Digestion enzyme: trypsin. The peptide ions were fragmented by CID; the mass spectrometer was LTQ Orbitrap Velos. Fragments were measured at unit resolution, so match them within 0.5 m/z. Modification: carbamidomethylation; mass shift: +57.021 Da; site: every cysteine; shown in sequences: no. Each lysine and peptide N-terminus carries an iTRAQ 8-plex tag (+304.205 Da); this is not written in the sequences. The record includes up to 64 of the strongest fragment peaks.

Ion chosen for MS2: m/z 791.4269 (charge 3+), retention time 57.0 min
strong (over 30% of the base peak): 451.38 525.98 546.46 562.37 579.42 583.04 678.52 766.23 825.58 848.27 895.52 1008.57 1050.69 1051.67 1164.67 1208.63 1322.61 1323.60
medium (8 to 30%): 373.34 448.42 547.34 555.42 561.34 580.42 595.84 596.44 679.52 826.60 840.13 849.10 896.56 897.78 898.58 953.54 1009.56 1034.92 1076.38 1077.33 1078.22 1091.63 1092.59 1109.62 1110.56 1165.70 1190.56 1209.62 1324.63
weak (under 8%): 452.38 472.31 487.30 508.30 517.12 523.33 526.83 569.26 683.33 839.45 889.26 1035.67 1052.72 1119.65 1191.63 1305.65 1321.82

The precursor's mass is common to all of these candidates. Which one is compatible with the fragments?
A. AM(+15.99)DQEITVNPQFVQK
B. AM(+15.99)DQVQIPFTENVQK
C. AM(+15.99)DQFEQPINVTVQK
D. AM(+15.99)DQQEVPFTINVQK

Choice A, AM(+15.99)DQEITVNPQFVQK.

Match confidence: confident
Identified fragments:
448.42	b5^2
451.38	y1
452.38	y1 13C
523.33	b2
525.98	y6^2
546.46	b7-H2O^2
555.42	b7^2
561.34	y2-H2O
562.37	y2-NH3
579.42	y2
580.42	y2 13C
583.04	y7^2
595.84	b8-H2O^2
678.52	y3
679.52	y3 13C
825.58	y4
826.60	y4 13C
848.27	b12^2
895.52	b5
896.56	b5 13C
897.78	b13^2
953.54	y5
1008.57	b6
1009.56	b6 13C
1050.69	y6
1051.67	y6 13C
1091.63	b7-H2O
1092.59	b7-H2O 13C
1109.62	b7
1110.56	b7 13C
1164.67	y7
1165.70	y7 13C
1208.63	b8
1209.62	b8 13C
1305.65	b9-NH3
1322.61	b9
1323.60	b9 13C